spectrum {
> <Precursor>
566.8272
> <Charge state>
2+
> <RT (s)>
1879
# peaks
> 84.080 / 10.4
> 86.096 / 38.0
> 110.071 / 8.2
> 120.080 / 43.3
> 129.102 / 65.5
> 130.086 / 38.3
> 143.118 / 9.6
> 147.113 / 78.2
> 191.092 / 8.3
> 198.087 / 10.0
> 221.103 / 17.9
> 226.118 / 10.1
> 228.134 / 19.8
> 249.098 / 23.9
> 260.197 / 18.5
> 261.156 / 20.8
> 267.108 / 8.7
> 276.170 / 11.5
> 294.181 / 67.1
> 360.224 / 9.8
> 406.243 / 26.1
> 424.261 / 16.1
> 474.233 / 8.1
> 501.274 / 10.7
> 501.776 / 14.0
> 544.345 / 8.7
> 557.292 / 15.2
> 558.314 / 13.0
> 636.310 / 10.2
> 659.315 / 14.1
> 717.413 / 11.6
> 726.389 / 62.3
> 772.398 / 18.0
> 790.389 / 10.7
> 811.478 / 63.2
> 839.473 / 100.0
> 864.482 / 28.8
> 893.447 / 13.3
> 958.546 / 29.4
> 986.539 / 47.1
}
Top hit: VADRLNGIFK
Est. probability: 90%
Mods: none | Elemental formula: C51H85N15O14 | Share of listed intensity explained: 69% | Bonds covered: 4 of 9 | Measured neutral mass: 1131.640 Da | Order not shown by the fragments: V1-D3, R4-G7
Annotation: y(1) = 147.113, y(2) = 294.181, y(7)^2+ = 424.261, b(7) = 726.389, b(8) = 839.473, b(9) = 986.539, y(1)-H2O = 129.102, y(1)-NH3 = 130.086, y(2)-H2O = 276.170, a(2) = 143.118, a(8) = 811.478, a(9) = 958.546, precursor-NH3^2+ = 558.314, int. LN = 228.134, immonium K-NH3 = 84.080, immonium L/I = 86.096, immonium F = 120.080

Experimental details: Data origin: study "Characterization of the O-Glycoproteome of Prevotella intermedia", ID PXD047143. Organism(s): Prevotella intermedia ATCC 25611 = DSM 20706. Experimental condition: strain: ATCC 25611. Digestion: trypsin. Spectra from Orbitrap Fusion Lumos.